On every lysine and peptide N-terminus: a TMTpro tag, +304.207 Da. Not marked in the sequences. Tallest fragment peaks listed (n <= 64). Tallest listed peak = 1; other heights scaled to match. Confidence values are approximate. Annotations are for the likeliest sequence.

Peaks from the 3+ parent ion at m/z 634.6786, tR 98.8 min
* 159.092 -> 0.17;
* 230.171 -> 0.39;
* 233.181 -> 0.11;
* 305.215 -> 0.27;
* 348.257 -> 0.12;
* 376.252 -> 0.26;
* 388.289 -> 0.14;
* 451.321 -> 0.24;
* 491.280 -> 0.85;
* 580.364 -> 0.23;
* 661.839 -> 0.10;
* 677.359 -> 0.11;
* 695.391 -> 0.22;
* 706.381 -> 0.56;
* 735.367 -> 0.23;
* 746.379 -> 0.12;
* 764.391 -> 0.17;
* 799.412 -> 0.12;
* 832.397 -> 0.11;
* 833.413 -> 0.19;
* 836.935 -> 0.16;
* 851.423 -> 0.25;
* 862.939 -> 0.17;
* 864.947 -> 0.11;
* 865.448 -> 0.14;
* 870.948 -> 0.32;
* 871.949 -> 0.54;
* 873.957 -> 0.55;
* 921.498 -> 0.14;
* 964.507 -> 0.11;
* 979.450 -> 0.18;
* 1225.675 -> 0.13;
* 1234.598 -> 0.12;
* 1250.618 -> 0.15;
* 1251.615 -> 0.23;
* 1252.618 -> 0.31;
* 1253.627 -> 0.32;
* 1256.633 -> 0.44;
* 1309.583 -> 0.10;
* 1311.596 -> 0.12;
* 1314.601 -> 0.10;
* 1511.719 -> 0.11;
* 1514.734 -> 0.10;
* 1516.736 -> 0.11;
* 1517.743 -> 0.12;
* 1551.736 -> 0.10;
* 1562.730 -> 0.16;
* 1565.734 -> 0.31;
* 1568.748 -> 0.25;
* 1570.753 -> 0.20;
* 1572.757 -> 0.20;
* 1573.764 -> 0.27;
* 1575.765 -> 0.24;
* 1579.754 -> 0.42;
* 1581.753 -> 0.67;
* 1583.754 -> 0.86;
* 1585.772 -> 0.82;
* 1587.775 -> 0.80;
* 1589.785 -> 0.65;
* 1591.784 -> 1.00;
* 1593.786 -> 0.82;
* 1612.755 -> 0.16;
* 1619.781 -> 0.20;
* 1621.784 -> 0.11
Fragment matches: 159.092 -> imm. W, 305.215 -> whole tag, 348.257 -> a1, 376.252 -> b1, 451.321 -> y1, 491.280 -> b2, 580.364 -> y2, 661.839 -> b9²⁺, 677.359 -> b3, 695.391 -> y3, 706.381 -> y9²⁺, 746.379 -> b4-H2O, 764.391 -> b4, 833.413 -> b5-H2O, 851.423 -> b5, 921.498 -> y5-NH3, 964.507 -> b6, 1225.675 -> y8
Peptide matches:
1) ADWSSLSRDEK (99%)
Molecular formula: C70[13C]14H134N18[15N]4O27; Calculated monoisotopic mass: 1901.0140 Da; Intensity explained: 23%; Backbone bonds with an ion: 9 of 10; Species: Mus musculus; Precursor neutral mass: 1901.014 Da; Order not shown by the fragments: S7-R8

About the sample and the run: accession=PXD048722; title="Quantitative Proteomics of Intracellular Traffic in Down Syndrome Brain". The sample analysed here came from Mus musculus. Sample conditions: strain: Ts65Dn x B6C3F1 offspring; material: cerebral cortex synaptic fraction; extract: Triton-insoluble synaptic fraction. Cleavage enzyme: trypsin. The data come from Orbitrap Fusion.